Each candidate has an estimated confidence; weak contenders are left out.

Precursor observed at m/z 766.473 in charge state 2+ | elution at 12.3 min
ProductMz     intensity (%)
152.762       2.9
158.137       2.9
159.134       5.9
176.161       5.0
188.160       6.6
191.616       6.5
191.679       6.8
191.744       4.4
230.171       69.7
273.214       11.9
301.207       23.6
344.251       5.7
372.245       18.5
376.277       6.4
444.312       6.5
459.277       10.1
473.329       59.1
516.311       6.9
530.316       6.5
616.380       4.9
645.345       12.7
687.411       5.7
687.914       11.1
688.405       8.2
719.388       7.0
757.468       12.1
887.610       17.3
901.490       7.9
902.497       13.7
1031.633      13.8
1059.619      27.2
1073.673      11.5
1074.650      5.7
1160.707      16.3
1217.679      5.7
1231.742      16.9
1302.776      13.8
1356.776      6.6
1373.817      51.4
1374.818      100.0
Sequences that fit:
1. (+229.16)-AASGEGK(+229.16)PK(+229.16) (prob. 99%)
Elemental formula: C59[13C]12H121N14[15N]3O19
Theoretical neutral mass: 1530.9338 Da
Explained intensity: 55%
Backbone bonds with an ion: 6 of 8
From protein: Histone H1.3 (H1-3, P16402)
Protein's organism: Homo sapiens
Stretches of unproven order: G4-E5, G6-K7
Identified fragments: tag ion 230.171, y2 473.329, b7 1059.619, b1 301.207, b2 372.245, y4 887.610, y8 1231.742, y7 1160.707, a7 1031.633, b5 645.345, precursor-18(2+) 757.468, a1 273.214, y6 1073.673, b3 459.277, y4(2+) 444.312, b7(2+) 530.316, y1 376.277, a2 344.251, y8(2+) 616.380

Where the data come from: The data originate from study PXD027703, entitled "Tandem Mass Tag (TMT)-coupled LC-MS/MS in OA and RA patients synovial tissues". The sample was taken from Homo sapiens. Experimental condition: run type: fraction series; material: synovial tissue; mixed groups: rheumatoid arthritis pools and osteoarthritis pools; extract: high pH reversed-phase peptide fraction. The digest was prepared with trypsin. These are HCD spectra acquired on Q Exactive.